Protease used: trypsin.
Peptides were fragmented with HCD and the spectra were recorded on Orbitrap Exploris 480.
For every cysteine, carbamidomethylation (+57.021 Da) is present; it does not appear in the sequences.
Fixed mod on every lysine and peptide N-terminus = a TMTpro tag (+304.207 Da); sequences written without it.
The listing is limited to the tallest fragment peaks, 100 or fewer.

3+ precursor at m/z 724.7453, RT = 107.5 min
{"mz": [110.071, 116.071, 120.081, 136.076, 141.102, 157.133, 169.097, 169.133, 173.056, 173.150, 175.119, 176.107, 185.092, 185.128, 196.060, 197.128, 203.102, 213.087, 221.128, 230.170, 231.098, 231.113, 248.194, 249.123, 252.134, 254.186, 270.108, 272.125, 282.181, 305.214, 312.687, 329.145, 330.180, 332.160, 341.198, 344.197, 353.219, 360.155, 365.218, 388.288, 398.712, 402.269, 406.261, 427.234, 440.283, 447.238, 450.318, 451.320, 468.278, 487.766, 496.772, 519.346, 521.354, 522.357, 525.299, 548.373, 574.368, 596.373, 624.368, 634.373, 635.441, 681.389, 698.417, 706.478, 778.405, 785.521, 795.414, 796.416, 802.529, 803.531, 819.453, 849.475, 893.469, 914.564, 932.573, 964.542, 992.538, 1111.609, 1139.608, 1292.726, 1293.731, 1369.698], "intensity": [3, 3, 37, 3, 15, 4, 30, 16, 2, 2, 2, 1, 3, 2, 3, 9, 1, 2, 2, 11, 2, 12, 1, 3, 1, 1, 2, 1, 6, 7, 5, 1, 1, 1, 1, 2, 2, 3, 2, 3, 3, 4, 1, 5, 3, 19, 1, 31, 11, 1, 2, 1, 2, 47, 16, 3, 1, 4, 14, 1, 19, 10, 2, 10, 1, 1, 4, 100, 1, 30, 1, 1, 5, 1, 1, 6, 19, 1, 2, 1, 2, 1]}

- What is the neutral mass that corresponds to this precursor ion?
  2171.214 Da; that is (m/z − 1.00728) times 3.

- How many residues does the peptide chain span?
  Its length is 15 residues.

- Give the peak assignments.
  796.416 is b5, 522.357 is y2, 120.081 is Imm-F, 451.320 is y1, 169.097 is int. PA, 803.531 is y5, 992.538 is b7, 635.441 is y3, 169.133 is int. PV-CO, 525.299 is b2, 141.102 is int. PA-CO, 624.368 is b3, 231.113 is int. FT-H2O, 468.278 is b1, 681.389 is b4, 706.478 is y4, 197.128 is int. PV, 305.214 is whole tag, 282.181 is int. PAI, 964.542 is a7, 893.469 is b6, 596.373 is a3, 157.133 is int. AI-CO, 402.269 is y5(2+), 136.076 is Imm-Y, 185.092 is int. DP-CO, 249.123 is int. FT, 440.283 is a1, 231.098 is int. TE, 221.128 is int. FT-CO, 173.056 is int. GD, 213.087 is int. DP, 1139.608 is b8, 185.128 is int. AI, 344.197 is int. PVF, 270.108 is int. GDP, 353.219 is int. PAIA, 329.145 is int. GVGD, 778.405 is b5-H2O, 203.102 is int. TE-CO, 932.573 is y6, 1369.698 is b10, 1111.609 is a8, 914.564 is y6-H2O, 272.125 is int. VGD

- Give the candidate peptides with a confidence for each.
  YGVGDPVFTEPAIAK
ID confidence: 0.99